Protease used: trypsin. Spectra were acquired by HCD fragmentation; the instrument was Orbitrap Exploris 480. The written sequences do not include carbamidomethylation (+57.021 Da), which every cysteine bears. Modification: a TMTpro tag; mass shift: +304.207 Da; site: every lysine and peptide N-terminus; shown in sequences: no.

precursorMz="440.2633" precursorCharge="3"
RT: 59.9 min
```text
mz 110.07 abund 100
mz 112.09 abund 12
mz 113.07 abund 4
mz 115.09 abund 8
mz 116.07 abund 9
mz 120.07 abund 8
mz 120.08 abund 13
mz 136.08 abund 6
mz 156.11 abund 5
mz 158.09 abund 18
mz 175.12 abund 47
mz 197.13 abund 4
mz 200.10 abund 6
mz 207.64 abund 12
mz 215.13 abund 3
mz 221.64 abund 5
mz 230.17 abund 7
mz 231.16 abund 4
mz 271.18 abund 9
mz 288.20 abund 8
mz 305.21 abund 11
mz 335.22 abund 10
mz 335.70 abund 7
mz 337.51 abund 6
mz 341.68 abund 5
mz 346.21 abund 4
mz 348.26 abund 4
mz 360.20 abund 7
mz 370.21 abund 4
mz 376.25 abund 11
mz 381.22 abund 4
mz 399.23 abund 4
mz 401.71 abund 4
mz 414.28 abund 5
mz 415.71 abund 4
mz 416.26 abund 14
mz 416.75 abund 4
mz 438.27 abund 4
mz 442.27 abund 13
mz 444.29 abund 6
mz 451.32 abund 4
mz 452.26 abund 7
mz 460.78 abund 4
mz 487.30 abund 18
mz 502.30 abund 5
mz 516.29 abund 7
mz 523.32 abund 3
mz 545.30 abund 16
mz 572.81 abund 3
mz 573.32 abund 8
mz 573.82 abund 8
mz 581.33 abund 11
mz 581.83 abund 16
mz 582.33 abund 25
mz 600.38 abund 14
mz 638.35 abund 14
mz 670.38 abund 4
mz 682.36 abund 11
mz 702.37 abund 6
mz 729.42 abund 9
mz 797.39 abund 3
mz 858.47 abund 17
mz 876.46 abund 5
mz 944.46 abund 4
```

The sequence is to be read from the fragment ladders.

Converting the precursor at m/z 440.2633 (3+) to neutral mass gives 1317.768 Da.

The y ions, taken from the C-terminus, build up from water plus a proton (19.018):
y1 175.12: +156.10 = R
y2 288.20: +113.08 = L/I
y3 416.26: +128.06 = Q
y4 487.30: +71.04 = A
y5 600.38: +113.08 = L/I
y6 729.42: +129.04 = E
y7 858.47: +129.05 = E
MH+ minus the last y ion: 460.31 = R with the terminal +304.21

The peptide assignment is REELAQIR, for which the calculated mass is 1317.769 Da. Telling L from I takes more than these masses.

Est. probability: 0.99
Interpreted peaks: y1 (175.12), y4 (487.30), y1-NH3 (158.09), y7 (858.47), y5 (600.38), y3 (416.26), imm. R-NH3 (112.09), tag ion (305.21), y6 (729.42), y2-NH3 (271.18), y2 (288.20), b5²⁺ (452.26), b6²⁺ (516.29), b3²⁺ (360.20), b3-NH3 (702.37), y3-NH3 (399.23), b1²⁺ (231.16), b4²⁺ (416.75)
Looks chimeric with: AFDHEQLR/3 at m/z 440.57, with b2 (523.32), y4 (545.30), b3 (638.35), y5 (682.36), y6 (797.39), y7 (944.46)